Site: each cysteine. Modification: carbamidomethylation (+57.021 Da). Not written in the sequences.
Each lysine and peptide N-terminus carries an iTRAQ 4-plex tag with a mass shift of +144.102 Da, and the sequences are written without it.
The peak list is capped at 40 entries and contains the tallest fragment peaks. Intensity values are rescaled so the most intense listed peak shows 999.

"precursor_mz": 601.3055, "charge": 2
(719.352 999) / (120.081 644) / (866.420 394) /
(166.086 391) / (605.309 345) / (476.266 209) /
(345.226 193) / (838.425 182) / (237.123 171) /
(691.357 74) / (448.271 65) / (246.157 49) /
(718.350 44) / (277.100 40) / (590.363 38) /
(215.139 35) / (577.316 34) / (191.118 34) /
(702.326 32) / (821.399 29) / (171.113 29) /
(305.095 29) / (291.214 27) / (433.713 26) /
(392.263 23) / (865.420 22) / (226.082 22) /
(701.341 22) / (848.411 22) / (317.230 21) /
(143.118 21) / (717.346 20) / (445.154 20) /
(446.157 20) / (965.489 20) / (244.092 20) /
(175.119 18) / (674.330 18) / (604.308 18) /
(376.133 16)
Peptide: TVMENFVAF
Certainty: almost certain
Theoretical neutral mass: 1200.5971 Da; Precursor error: -0.5 ppm; Intensity explained: 89%
Peaks accounted for:
(719.352 999) = b5 / (120.081 644) = imm. F / (866.420 394) = b6 /
(166.086 391) = y1 / (605.309 345) = b4 / (476.266 209) = b3 /
(345.226 193) = b2 / (838.425 182) = a6 / (237.123 171) = y2 /
(691.357 74) = a5 / (448.271 65) = a3 / (246.157 49) = b1 /
(718.350 44) = ? / (277.100 40) = ? / (590.363 38) = ? /
(215.139 35) = ? / (577.316 34) = a4 / (191.118 34) = ? /
(702.326 32) = b5-NH3 / (821.399 29) = ? / (171.113 29) = internal-VA /
(305.095 29) = ? / (291.214 27) = ? / (433.713 26) = ? /
(392.263 23) = ? / (865.420 22) = ? / (226.082 22) = internal-EN-H2O /
(701.341 22) = b5-H2O / (848.411 22) = b6-H2O / (317.230 21) = a2 /
(143.118 21) = internal-VA-CO / (717.346 20) = ? / (445.154 20) = ? /
(446.157 20) = ? / (965.489 20) = b7 / (244.092 20) = internal-EN /
(175.119 18) = ? / (674.330 18) = ? / (604.308 18) = ? /
(376.133 16) = ?

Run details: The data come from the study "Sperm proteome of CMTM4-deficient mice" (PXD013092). Species of origin: Mus musculus. Proteins were digested with trypsin. The instrument used was Q Exactive.